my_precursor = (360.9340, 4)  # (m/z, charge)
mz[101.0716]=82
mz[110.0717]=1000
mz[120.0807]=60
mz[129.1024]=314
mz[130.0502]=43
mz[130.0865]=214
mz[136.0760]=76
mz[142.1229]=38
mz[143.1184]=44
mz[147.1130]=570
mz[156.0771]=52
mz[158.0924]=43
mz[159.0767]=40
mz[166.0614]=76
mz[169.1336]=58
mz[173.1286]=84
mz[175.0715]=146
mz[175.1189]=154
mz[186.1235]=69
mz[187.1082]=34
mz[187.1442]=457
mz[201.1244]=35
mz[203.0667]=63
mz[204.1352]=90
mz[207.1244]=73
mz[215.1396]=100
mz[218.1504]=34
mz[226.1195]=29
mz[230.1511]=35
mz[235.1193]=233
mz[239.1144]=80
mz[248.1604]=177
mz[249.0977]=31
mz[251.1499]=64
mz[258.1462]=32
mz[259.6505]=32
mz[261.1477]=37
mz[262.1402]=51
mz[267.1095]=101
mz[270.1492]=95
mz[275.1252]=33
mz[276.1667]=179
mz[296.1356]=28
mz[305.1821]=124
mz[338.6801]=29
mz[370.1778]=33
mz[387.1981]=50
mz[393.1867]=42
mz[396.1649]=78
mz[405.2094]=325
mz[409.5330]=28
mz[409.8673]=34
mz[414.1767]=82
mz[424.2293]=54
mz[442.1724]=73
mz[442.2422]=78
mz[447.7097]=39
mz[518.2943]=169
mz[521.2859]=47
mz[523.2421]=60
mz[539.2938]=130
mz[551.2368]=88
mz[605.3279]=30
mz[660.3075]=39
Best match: TLHEFHHPHTGK (99%)
Mods: none; Calculated monoisotopic mass: 1439.7058 Da; Mass error: +0.7 ppm; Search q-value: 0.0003; From protein: Ribonucleoside-diphosphate reductase large subunit (rnr-1, Q03604); Residues: 106-117; Organism: Caenorhabditis elegans; Precursor neutral mass: 1439.707 Da; Residues the ladder does not order: T1-L2, H3-H6
Explained peaks:
- 147.1130: y1+
- 204.1352: y2+
- 305.1821: y3+
- 442.2422: y4+
- 539.2938: y5+
- 270.1492: y5++
- 338.6801: y6++
- 226.1195: y6+++
- 409.5330: y10+++
- 215.1396: b2+
- 129.1024: y1-H2O+
- 130.0865: y1-NH3+
- 186.1235: y2-H2O+
- 187.1082: y2-NH3+
- 424.2293: y4-H2O+
- 521.2859: y5-H2O+
- 261.1477: y5-H2O++
- 187.1442: a2+
- 159.0767: internal-TG
- 207.1244: internal-HP-CO
- 235.1193: internal-HP
- 239.1144: internal-HT
- 249.0977: internal-HE-H2O
- 251.1499: internal-LH
- 267.1095: internal-HE
- 275.1252: internal-HH
- 296.1356: internal-HTG
- 393.1867: internal-PHTG
- 396.1649: internal-HEF-H2O
- 414.1767: internal-HEF
- 551.2368: internal-HEFH
- 110.0717: imm H
- 120.0807: imm F
- 409.8673: y10+++ isotope

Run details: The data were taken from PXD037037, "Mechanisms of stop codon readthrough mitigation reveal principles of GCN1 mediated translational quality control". The study covers Caenorhabditis elegans and Homo sapiens. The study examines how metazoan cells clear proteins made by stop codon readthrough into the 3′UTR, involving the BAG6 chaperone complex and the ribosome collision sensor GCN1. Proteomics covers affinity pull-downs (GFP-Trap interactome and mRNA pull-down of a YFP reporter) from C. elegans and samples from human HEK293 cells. The proteins underwent trypsin digestion. Fragmentation by HCD; spectra measured on Q Exactive HF.